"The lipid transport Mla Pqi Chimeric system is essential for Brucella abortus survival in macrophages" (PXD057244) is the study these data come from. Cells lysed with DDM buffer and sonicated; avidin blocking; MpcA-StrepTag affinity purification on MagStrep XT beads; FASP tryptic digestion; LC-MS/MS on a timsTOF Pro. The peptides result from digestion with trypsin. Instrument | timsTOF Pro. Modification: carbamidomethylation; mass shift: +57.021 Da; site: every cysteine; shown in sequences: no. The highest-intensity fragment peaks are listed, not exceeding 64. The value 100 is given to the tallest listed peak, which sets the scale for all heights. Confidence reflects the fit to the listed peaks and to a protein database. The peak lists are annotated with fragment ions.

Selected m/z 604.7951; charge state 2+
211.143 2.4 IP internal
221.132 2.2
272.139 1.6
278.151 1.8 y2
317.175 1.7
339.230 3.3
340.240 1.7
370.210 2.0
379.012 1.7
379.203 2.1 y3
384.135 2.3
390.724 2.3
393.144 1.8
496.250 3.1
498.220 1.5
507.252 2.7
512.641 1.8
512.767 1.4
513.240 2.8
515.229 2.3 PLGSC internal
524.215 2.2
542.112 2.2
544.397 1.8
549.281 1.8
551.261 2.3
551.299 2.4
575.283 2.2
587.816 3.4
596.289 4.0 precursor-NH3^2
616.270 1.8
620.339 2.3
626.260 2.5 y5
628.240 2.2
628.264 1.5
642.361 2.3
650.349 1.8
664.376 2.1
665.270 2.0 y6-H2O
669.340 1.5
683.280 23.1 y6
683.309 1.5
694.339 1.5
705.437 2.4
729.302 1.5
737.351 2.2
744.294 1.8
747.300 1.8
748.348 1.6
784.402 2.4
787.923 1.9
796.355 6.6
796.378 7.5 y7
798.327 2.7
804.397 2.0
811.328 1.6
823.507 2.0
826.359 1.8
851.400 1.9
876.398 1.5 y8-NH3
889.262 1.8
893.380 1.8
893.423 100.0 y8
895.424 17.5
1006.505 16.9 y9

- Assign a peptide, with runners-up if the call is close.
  {"AMIPLGSCTMK": "firm"}